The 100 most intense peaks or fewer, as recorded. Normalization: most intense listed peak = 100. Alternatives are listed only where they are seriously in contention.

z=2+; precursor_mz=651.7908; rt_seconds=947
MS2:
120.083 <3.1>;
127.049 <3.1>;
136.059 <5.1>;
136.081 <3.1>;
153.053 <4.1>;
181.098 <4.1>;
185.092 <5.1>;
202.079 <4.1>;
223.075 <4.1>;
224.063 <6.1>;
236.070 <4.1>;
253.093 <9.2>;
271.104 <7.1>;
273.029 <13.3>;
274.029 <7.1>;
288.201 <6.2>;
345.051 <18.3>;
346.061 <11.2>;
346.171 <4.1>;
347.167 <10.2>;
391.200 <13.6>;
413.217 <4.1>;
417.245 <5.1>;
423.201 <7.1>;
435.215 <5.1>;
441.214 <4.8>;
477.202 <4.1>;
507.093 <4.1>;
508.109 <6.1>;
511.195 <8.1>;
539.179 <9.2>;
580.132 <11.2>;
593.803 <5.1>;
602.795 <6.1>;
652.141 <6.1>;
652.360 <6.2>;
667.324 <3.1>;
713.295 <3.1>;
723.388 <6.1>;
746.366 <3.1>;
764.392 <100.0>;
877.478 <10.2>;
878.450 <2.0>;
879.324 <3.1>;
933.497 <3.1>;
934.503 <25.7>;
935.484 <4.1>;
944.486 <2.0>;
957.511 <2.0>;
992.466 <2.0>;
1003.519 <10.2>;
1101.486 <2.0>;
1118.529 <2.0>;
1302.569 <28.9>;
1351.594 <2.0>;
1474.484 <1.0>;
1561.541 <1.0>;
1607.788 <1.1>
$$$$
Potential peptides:
#1 NSS(+79.97)GLPSYEIR (0.98)
PTMs: phosphorylation on S3; Chemical formula: C52H84N15O22P; Precursor mass error: +1.3 ppm; Explained intensity: 50%; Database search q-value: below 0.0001; Precursor neutral mass: 1301.567 Da; Residues whose order the peaks leave open: N1-S2, P6-Y8, I10-R11
Matched peaks: int PS 185.092, b2 202.079, b3-H3PO4 271.104, y2 288.201, y3 417.245, b5-H3PO4 441.214, b5 539.179, precursor-H3PO4++ 602.795, y6-H2O 746.366, y6 764.392, y7 877.478, y8 934.503, y9-H3PO4 1003.519, y9 1101.486, precursor 1302.569

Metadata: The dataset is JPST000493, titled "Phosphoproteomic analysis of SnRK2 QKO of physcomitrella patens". Experimental condition: organism: Physcomitrella patens. Protease used: trypsin. Data were collected on TripleTOF 5600.